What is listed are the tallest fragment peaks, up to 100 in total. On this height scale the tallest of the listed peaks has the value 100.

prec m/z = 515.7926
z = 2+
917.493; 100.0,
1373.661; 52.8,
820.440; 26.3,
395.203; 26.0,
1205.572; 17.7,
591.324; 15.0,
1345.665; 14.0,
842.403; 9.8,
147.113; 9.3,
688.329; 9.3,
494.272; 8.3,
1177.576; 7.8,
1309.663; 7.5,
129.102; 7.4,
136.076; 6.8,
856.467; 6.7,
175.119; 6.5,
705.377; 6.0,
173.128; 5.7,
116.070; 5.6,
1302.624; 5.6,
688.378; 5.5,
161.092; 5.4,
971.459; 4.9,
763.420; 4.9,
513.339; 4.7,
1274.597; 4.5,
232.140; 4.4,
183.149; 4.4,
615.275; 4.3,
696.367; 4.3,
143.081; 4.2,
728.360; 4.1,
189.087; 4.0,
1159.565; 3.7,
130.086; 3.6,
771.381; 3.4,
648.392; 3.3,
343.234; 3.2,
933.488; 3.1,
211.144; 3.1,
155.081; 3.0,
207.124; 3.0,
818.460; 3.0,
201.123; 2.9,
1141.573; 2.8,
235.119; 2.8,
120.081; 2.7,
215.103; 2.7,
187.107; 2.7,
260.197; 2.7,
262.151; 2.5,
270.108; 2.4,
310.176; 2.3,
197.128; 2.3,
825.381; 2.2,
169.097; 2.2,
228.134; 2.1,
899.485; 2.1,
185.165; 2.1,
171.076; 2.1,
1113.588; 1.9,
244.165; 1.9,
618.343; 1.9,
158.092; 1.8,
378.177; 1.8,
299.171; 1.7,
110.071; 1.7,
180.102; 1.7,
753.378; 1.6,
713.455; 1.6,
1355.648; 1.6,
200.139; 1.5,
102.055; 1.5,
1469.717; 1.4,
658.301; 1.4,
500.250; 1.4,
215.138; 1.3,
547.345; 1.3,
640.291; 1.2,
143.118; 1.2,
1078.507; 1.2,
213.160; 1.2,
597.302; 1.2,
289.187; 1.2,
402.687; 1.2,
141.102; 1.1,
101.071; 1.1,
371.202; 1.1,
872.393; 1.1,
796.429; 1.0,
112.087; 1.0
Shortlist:
- LPGDTTSVLK, probability 99%
Chemical formula: C45H79N11O16 | Error: +0.0 ppm | Bonds covered: 7 of 9 | Observed mass: 1029.571 Da
Peak assignments: 129.10 -> y1-H2O, 130.09 -> y1-NH3, 147.11 -> y1, 183.15 -> a2, 211.14 -> b2, 260.20 -> y2, 270.11 -> int. PGD, 547.35 -> y5, 648.39 -> y6, 753.38 -> b8-H2O, 763.42 -> y7, 771.38 -> b8, 820.44 -> y8, 899.49 -> y9-H2O, 917.49 -> y9

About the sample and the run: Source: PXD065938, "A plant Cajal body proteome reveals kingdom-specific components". This one is from Nicotiana benthamiana. The sample: material: leaf nuclear fractions and isolated Cajal bodies; extract: fluorescence-activated sorted nuclei and particles, crosslink reversed; method: label-free, Orbitrap Exploris 480, top20 HCD; pooled peak list. enzyme=trypsin. The software merged each recognised isotope cluster into one peak at charge 1.